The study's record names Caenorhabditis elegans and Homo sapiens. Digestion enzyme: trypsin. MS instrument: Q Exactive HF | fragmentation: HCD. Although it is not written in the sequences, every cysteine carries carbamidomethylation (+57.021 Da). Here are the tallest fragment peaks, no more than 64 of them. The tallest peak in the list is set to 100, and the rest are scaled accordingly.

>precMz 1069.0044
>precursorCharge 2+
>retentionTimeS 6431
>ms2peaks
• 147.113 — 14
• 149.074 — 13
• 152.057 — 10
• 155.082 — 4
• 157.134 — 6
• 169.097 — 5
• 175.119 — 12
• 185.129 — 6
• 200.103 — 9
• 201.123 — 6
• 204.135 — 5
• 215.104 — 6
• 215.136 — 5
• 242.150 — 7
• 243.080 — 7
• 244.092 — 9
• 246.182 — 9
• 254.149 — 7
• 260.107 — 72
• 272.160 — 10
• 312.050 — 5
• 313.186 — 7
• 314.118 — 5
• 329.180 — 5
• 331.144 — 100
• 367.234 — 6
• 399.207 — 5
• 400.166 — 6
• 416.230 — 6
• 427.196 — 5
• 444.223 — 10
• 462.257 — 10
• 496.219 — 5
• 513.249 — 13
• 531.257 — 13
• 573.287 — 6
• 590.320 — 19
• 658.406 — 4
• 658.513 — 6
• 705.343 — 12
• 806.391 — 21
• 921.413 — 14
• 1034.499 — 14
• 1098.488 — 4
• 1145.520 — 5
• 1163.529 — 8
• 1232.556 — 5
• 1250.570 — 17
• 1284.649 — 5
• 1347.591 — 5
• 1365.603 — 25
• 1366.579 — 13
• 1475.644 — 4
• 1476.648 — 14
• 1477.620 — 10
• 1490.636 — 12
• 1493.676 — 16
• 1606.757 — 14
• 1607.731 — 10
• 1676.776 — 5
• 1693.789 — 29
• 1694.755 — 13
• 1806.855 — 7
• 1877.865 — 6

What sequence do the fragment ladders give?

With a charge of 2+, the precursor at m/z 1069.0044 amounts to 2135.994 Da as a neutral molecule.

y ions in order from the C-terminus, measured from water plus a proton (19.018):
y1 147.113: +128.095 = K
y2 246.182: +99.069 = V
y4 462.257: +216.075 = a gap consistent with D + T, or E + S
y5 590.320: +128.063 = Q
y6 705.343: +115.023 = D
y7 806.391: +101.048 = T
y8 921.413: +115.022 = D
y9 1034.499: +113.086 = L/I
y10 1163.529: +129.030 = E
y11 1250.570: +87.041 = S
y12 1365.603: +115.033 = D
y13 1493.676: +128.073 = Q
y14 1606.757: +113.081 = L/I
y15 1693.789: +87.032 = S
y16 1806.855: +113.066 = L/I
From the end of the y ladder to the whole peptide (MH+): 330.15 = a gap (residues unknown)

Series: b; read from: N-terminus; start: a proton (1.007):
b2 260.107: +259.100 = a gap consistent with C(+57.02) + V, or M + Q
b3 331.144: +71.037 = A
b4 444.223: +113.079 = L/I
b5 531.257: +87.034 = S

The steps fix [gap 259.100]ALSLQDSELDTDQ[gap 216.075]VK, where a mass stands for residues that they leave open. L is written for L/I.

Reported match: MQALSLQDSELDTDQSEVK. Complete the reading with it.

- MQ: calculated 259.099, observed 259.100
- SE: calculated 216.075, observed 216.075
Calculated mass 2135.989 Da; observed 2135.994 Da.

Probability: 99%
Annotation: {"147.11": "y1", "246.18": "y2", "462.26": "y4", "590.32": "y5", "705.34": "y6", "806.39": "y7", "921.41": "y8", "1034.50": "y9", "1163.53": "y10", "1250.57": "y11", "1365.60": "y12", "1493.68": "y13", "1606.76": "y14", "1693.79": "y15", "1806.86": "y16", "1877.87": "y17", "260.11": "b2", "331.14": "b3", "444.22": "b4", "531.26": "b5", "573.29": "y5-17", "1145.52": "y10-18", "1232.56": "y11-18", "1347.59": "y12-18", "1475.64": "y13-18", "1476.65": "y13-17", "1676.78": "y15-17", "243.08": "b2-17", "314.12": "b3-17", "427.20": "b4-17", "513.25": "b5-18", "416.23": "a4", "157.13": "int AL-28", "185.13": "int AL", "200.10": "int QA", "201.12": "int LS", "242.15": "int LQ", "244.09": "int QD", "254.15": "int ALS-18", "272.16": "int ALS", "313.19": "int QAL", "329.18": "int SLQ"}